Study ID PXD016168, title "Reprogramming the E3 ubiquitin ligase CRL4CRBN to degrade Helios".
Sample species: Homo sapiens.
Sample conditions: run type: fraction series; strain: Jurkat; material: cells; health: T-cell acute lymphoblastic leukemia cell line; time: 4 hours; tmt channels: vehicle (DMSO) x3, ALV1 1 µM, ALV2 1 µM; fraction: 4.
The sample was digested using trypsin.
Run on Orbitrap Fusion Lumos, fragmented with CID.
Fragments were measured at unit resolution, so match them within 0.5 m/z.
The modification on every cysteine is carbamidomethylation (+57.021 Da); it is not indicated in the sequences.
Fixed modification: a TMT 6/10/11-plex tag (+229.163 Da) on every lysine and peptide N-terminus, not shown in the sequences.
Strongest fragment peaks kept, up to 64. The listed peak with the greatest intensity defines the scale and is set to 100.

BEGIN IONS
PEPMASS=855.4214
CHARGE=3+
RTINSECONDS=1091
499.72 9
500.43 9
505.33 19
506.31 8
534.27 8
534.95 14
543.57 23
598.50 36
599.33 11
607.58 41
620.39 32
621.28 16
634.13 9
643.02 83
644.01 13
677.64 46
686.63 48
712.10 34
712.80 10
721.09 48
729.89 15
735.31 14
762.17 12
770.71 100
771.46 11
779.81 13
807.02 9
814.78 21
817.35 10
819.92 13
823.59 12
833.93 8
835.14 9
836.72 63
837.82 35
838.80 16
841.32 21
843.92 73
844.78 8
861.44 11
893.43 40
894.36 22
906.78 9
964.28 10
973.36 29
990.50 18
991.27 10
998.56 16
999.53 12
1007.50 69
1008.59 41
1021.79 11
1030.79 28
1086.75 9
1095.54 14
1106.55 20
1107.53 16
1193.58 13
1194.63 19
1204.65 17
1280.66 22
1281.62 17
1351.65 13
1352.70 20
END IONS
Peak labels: 505.33: y2 +EK; 620.39: y3 +D; 735.31: y4 +D; 893.43: y6 +GT; 1007.50: y7 +N; 1106.55: y8 +V; 1193.58: y9 +S; 1280.66: y10 +S; 1351.65: y11 +A; 861.44: b6; 998.56: b7 +H; 543.57: b8 2+ +S; 607.58: b9 2+ +Q; 643.02: b10 2+ +A; 686.63: b11 2+ +S; 729.89: b12 2+ +S; 836.72: b14 2+ +VN; 1030.79: b18 2+; 990.50: y7-NH3; 721.09: b12-H2O 2+; 506.31: y2 isotope; 621.28: y3 isotope; 894.36: y6 isotope; 999.53: b7 isotope; 1008.59: y7 isotope; 1107.53: y8 isotope; 1281.62: y10 isotope
Possible identities:
- IETSSNHSQASSVNGTDDEK (confidence 0.99)
Formula: C98[13C]8H172N28[15N]2O43
Explained intensity: 52%
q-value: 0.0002
Source protein: Isoform 2 of Homer protein homolog 2 (HOMER2, Q9NSB8-2)
Protein's organism: Homo sapiens
Stretches of unproven order: I1-N6, G15-T16, E19-K20